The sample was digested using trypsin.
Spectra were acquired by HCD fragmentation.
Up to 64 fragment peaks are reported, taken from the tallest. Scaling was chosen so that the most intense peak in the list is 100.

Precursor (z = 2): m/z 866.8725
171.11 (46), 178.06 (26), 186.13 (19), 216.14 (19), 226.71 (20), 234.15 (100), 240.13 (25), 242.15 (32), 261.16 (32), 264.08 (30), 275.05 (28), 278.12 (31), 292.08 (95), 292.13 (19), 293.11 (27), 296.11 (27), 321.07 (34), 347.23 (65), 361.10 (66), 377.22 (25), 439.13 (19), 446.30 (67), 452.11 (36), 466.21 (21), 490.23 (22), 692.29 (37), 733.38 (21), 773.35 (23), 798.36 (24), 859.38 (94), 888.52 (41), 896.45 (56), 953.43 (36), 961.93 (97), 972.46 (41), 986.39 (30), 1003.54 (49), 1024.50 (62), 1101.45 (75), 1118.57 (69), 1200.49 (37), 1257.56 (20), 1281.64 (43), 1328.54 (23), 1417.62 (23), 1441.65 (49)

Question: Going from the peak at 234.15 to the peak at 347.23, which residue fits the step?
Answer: gap=113.08; residue=leucine or isoleucine (L/I); residue mass=113.08

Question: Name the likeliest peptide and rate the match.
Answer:
  MC(+57.02)C(+57.02)YDDNTNIVLSK - 0.99

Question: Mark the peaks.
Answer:
* 234.15 = y_2
* 292.08 = b_2
* 1118.57 = y_10
* 446.30 = y_4
* 347.23 = y_3
* 1003.54 = y_9
* 1281.64 = y_11
* 888.52 = y_8
* 452.11 = b_3
* 264.08 = a_2
* 216.14 = y_2-H2O
* 439.13 = internal C(+57.02)YD

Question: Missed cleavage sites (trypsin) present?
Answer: There are none.

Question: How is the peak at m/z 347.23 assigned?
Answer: The m/z 347.23 peak is y_3, meaning the last 3 residues (LSK), charge 1+.

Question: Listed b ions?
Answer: b2 and b3.